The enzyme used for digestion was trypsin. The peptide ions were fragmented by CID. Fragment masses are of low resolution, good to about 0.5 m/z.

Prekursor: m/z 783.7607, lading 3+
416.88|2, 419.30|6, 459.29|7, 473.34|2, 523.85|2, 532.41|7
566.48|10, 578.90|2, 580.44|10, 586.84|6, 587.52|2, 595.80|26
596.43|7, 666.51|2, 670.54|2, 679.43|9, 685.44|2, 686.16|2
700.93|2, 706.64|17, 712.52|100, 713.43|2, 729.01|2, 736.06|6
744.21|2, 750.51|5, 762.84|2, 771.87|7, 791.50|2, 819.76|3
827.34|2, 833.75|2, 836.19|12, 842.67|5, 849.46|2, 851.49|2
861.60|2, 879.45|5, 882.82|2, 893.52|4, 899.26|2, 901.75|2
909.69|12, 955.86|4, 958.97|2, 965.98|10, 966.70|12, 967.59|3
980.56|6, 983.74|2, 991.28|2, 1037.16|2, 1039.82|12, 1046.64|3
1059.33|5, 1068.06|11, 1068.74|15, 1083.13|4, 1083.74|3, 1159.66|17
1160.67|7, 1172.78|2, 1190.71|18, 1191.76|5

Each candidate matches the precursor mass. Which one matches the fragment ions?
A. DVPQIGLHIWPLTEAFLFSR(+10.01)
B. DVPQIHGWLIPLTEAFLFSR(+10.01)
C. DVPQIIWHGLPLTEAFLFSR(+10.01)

C, DVPQIIWHGLPLTEAFLFSR(+10.01). Matched fragment ions of the b and y series: 20 for A, 22 for B and 24 for C.

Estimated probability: 99%
Annotation: 419.30 is y3 +FSR(+10.01) | 532.41 is y4 +L | 679.43 is y5 +F | 750.51 is y6 +A | 879.45 is y7 +E | 980.56 is y8 +T | 1190.71 is y10 +PL | 595.80 is y10²⁺ | 842.67 is y14²⁺ | 1068.06 is y18²⁺ | 712.52 is y18³⁺ | 666.51 is b6 | 1046.64 is b9 +WHG | 1159.66 is b10 +L | 580.44 is b10²⁺ | 685.44 is b12²⁺ +PL | 736.06 is b13²⁺ +T | 836.19 is b15²⁺ +EA | 909.69 is b16²⁺ +F | 965.98 is b17²⁺ +L | 1039.82 is b18²⁺ +F | 1083.13 is b19²⁺ +S | 1160.67 is b10 iso1 | 1191.76 is y10 iso1